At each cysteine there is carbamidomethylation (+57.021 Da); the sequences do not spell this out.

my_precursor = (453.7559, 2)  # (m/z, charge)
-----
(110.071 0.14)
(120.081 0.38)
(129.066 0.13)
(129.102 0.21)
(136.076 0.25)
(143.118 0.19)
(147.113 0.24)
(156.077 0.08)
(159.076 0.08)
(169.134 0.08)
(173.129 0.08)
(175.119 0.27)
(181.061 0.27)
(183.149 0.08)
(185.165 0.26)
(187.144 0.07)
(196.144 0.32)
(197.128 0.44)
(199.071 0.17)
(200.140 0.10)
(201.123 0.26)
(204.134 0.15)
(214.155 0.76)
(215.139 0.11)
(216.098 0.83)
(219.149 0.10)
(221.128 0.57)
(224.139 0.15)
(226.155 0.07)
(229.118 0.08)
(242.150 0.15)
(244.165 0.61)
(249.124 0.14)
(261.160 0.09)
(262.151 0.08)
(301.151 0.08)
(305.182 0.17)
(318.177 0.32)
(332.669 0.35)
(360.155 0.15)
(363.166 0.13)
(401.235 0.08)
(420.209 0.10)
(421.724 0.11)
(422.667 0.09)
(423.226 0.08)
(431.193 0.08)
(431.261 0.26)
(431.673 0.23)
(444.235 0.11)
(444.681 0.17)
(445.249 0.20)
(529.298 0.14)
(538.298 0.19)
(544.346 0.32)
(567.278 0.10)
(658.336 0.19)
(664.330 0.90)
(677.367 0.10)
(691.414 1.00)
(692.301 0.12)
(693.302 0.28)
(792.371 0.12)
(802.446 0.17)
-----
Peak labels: 691.41 y(6), 216.10 b(2), 120.08 immonium F, 544.35 y(5), 318.18 y(3), 431.26 y(4), 147.11 y(1), 129.10 y(1)-H2O, 199.07 b(2)-NH3, 802.45 y(7)-NH3, 204.13 y(2), 363.17 b(3), 301.15 y(3)-NH3
What it could be:
#1 SQFLINGK (99%)
Formula: C41H67N11O12; Calculated monoisotopic mass: 905.4971 Da; Residues whose order the peaks leave open: S1-Q2

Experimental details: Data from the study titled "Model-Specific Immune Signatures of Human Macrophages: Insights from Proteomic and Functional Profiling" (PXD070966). Species: Homo sapiens. The sample: material: PBMC-derived macrophages; treatment: untreated; time: 48 h; medium: RPMI-1640 with 5% human serum and M-CSF. Protein cleavage by trypsin. Peptides were fragmented with HCD and the spectra were recorded on Orbitrap Exploris 480.